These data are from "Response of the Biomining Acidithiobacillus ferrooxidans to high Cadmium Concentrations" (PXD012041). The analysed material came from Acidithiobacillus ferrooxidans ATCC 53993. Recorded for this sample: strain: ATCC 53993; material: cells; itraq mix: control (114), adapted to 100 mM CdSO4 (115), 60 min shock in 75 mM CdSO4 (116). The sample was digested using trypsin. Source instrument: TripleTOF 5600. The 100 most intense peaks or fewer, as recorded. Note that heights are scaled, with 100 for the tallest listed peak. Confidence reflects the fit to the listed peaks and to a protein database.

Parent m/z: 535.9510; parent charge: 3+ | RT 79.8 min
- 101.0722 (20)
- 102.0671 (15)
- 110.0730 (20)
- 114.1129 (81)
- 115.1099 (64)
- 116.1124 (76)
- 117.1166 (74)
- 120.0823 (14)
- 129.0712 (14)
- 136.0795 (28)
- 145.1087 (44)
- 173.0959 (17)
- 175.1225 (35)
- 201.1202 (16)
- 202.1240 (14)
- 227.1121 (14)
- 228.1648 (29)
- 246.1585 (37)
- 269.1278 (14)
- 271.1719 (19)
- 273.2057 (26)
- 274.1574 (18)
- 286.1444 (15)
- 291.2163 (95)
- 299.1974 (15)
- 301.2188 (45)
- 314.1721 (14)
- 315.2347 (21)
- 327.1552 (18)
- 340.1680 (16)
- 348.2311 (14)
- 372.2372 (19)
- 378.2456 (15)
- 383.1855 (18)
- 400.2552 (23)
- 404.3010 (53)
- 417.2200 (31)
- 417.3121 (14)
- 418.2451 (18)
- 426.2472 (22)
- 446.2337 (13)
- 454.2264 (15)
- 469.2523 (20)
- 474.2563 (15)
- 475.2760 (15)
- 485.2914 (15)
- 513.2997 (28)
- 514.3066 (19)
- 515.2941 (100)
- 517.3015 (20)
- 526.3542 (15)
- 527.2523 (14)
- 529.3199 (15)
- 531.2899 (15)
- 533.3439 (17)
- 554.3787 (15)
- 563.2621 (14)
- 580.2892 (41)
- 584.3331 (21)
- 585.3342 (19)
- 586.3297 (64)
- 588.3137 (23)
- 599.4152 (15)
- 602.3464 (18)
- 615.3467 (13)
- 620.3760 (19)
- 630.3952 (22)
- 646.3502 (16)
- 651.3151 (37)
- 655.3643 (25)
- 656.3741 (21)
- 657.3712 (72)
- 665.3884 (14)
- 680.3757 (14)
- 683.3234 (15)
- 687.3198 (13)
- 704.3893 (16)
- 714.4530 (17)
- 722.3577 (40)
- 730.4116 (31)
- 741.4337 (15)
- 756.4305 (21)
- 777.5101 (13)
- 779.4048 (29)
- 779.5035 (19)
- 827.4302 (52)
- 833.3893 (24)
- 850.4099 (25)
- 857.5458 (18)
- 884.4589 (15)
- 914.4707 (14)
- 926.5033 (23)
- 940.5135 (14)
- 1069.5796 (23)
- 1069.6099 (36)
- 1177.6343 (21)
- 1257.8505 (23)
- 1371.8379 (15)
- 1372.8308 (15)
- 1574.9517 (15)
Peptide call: (+144.10)-GVVDAAVQAAYGGQR (99%)
Formula: C66[13C]3H112N21[15N]O22; Mass error: -5.0 ppm; From protein: Isocitrate dehydrogenase [NADP] (DN052_06110, A0A2W1KUY0); Protein positions: 46-60; Neutral mass: 1604.831 Da; Order taken from the database: G1-D4, G12-R15
Interpreted peaks:
101.0722 → imm(Q)
114.1129 → reporter
115.1099 → reporter
116.1124 → reporter
117.1166 → reporter
145.1087 → whole tag
273.2057 → a2
314.1721 → internal VVD
417.2200 → y4
515.2941 → b4
563.2621 → y5-NH3
580.2892 → y5
586.3297 → b5
651.3151 → y6
657.3712 → b6
722.3577 → y7
756.4305 → b7
833.3893 → y8-NH3
850.4099 → y8